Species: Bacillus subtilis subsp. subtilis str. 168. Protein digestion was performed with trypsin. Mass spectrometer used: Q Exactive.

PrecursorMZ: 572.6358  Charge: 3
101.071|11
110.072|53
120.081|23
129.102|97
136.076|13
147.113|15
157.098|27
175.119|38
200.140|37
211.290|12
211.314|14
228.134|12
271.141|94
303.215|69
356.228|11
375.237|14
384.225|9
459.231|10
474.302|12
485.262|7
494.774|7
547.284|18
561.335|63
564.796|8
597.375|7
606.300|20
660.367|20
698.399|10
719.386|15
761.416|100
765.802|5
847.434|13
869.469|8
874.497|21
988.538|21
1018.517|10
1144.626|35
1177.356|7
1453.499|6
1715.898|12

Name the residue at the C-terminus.
R = arginine.

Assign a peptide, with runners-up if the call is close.
SRSQFLQNGHSVLSR
Estimated confidence: very strong
Competing matches: n/a

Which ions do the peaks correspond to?
561.335 y5, 110.072 Imm-H, 175.119 y1, 120.081 Imm-F, 606.300 b5, 547.284 y10-NH3^2+, 719.386 b6, 375.237 y3, 847.434 b7, 1715.898 p, 474.302 y4, 101.071 Imm-Q, 1018.517 b9, 459.231 b4, 698.399 y6, 869.469 y8

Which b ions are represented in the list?
b4, b5, b6, b7 and b9.

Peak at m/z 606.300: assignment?
Assignment for m/z 606.300: b5, i.e. the first 5 residues (SRSQF), charge 1+.